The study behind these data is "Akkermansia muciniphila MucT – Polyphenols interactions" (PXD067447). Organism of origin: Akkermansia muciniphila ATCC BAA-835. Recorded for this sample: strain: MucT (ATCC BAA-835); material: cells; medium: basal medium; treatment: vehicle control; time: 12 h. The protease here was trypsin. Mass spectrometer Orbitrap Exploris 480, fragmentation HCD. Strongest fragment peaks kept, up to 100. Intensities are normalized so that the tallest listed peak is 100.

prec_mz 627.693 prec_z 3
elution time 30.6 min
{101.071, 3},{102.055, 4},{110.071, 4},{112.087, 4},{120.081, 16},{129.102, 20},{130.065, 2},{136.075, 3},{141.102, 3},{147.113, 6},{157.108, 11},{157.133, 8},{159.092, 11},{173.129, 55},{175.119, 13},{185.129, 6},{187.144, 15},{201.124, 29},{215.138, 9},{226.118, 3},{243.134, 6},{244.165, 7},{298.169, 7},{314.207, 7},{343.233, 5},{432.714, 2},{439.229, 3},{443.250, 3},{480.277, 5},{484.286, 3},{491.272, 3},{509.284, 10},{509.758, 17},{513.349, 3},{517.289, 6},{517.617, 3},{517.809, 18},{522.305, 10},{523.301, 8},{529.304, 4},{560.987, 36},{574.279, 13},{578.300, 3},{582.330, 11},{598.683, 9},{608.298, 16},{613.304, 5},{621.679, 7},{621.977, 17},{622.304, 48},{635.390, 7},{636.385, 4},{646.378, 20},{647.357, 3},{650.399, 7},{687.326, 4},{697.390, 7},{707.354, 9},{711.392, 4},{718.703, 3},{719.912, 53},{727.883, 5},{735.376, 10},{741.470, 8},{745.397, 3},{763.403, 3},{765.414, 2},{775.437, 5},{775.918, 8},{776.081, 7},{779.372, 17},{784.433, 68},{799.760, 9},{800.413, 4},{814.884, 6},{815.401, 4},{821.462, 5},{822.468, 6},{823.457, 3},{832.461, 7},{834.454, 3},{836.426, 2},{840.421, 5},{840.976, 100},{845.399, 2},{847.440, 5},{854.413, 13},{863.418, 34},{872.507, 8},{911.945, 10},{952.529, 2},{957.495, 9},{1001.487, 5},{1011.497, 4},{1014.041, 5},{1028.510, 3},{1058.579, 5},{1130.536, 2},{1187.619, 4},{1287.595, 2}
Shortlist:
1) SLLEFKELRDKLYAR, 99%
PTMs: none | Formula: C86H141N23O24 | Share of listed intensity explained: 49% | Cleavages seen: 10 of 14 | Precursor neutral mass: 1880.057 Da | Order taken from the database: L8-D10, L12-A14
Labelled peaks: E immonium at 102.055; R-NH3 immonium at 112.087; F immonium at 120.081; Y immonium at 136.075; y1-H2O at 157.108; a2 at 173.129; y1 at 175.119; b2 at 201.124; int LE-CO at 215.138; int LE at 243.134; b3 at 314.207; b4 at 443.250; y8++ at 517.809; y4 at 522.305; y13+++ at 560.987; y9++ at 582.330; y14+++ at 598.683; y10++ at 646.378; y5 at 650.399; y11-NH3++ at 711.392; y11++ at 719.912; y12-NH3++ at 775.918; y12++ at 784.433; y13-NH3++ at 832.461; y13++ at 840.976
Likely also present: LAGNKIGKEGNLQEWMIDRIPK (4+, m/z 628.35): y1 at 147.113; b2 at 185.129; y2 at 244.165; b5 at 484.286; y4 at 513.349; y7 at 872.507; y8 at 1058.579; y9 at 1187.619